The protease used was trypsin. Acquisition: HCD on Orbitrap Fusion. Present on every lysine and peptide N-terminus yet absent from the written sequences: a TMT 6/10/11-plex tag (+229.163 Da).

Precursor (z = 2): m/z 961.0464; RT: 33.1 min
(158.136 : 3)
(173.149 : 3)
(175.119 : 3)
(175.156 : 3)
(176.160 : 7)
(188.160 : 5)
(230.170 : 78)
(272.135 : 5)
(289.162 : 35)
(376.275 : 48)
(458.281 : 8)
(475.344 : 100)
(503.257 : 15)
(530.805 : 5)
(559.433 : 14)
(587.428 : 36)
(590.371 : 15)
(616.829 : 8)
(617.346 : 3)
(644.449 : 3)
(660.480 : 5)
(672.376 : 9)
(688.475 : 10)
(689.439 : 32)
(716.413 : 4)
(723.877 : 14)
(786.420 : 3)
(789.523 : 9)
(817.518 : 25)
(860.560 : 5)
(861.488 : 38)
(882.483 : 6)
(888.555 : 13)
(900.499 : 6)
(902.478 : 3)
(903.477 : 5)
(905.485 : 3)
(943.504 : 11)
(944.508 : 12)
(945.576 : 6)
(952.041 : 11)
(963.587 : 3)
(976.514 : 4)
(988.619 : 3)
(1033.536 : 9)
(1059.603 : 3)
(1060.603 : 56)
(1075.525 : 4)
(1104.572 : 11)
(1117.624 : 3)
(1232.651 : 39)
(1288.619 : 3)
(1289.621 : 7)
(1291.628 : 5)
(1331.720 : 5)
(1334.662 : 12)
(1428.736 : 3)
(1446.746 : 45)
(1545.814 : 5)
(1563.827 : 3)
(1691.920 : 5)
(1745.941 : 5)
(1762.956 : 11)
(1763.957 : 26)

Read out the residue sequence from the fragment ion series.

The uncharged mass of the precursor at m/z 961.0464 (2+) is 1920.078 Da.

The y-ion series, read from the C-terminus, with a start of 19.018 (water plus a proton):
y1 376.275: +357.257 = K(+229.16)
y2 475.344: +99.069 = V
y3 590.371: +115.027 = D
y4 689.439: +99.068 = V
y6 861.488: +172.049 = possibly D + G
y7 976.514: +115.026 = D
y8 1033.536: +57.022 = G
y9 1104.572: +71.036 = A
y11 1334.662: +230.090 = possibly E + T, or M + V
From the final y ion to the full peptide (MH+): 586.42 = K(+229.16) with the terminal +229.16

b fragments, read from the N-terminus, starting with one proton (1.007):
b1 587.428: +586.421 = K(+229.16) with the terminal +229.16
b2 688.475: +101.047 = T
b3 817.518: +129.043 = E
b4 888.555: +71.037 = A
b5 945.576: +57.021 = G
b6 1060.603: +115.027 = D
b7 1117.624: +57.021 = G
b8 1232.651: +115.027 = D
b9 1331.720: +99.069 = V
b10 1446.746: +115.026 = D
b11 1545.814: +99.068 = V
Delta mass, final b ion to full peptide (MH+ minus water): 357.26 = K(+229.16)

So the match is KTEAGDGDVDVK, and its mass works out to 1920.077 Da.

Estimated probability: 99%
Peak annotations:
* 475.344 = y2
* 230.170 = tag ion
* 1060.603 = b6
* 376.275 = y1
* 1446.746 = b10
* 1232.651 = b8
* 861.488 = y6
* 587.428 = b1
* 689.439 = y4
* 817.518 = b3
* 590.371 = y3
* 723.877 = b10^2
* 559.433 = a1
* 888.555 = b4
* 1334.662 = y11
* 1104.572 = y9
* 952.041 = prec-H2O^2
* 688.475 = b2
* 1033.536 = y8
* 789.523 = a3
* 616.829 = b8^2
* 945.576 = b5
* 1545.814 = b11
* 860.560 = a4
* 1331.720 = b9
* 530.805 = b6^2
* 660.480 = a2
* 976.514 = y7
* 1428.736 = b10-H2O
* 1117.624 = b7